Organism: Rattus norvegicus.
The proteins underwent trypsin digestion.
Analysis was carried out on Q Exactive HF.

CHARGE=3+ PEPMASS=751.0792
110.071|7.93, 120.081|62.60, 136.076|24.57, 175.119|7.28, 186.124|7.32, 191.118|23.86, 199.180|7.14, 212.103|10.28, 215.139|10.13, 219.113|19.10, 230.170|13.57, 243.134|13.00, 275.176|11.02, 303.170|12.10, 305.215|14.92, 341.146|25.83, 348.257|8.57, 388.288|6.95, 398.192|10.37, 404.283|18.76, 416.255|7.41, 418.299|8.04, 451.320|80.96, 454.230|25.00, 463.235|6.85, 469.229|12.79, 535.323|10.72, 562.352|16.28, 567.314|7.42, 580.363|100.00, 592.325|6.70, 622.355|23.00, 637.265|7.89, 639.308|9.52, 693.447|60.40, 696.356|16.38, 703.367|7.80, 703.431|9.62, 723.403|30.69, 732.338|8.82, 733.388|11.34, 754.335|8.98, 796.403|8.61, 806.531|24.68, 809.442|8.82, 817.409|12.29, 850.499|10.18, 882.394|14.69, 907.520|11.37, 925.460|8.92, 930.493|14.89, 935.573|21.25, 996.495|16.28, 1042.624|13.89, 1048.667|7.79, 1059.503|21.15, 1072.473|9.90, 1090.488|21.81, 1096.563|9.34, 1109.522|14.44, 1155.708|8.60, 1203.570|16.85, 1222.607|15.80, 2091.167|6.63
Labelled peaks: 120.081: F immonium | 191.118: a2 | 212.103: int PN | 215.139: int EL-28 | 219.113: b2 | 243.134: int EL | 305.215: cleaved tag | 341.146: int PNE | 451.320: y1 | 454.230: int LPNE | 562.352: y2-18 | 567.314: int PNELI | 580.363: y2 | 637.265: b6 | 693.447: y3 | 696.356: int PNELIE | 732.338: b7-18 | 806.531: y4 | 935.573: y5 | 1048.667: y6 | 1072.473: b10-18 | 1090.488: b10 | 1203.570: b11
ID: AFMTADLPNELIELLEK(tmtpro)
Match probability: 99%
Monoisotopic mass: 2250.2142 Da
Precursor mass error: +0.7 ppm
Explained intensity: 56%
Protein: Clathrin heavy chain 1 (Cltc, P11442)
Protein's organism: Rattus norvegicus
Measured neutral mass: 2250.216 Da
Stretches of unproven order: A1-F2, M3-D6, L7-E10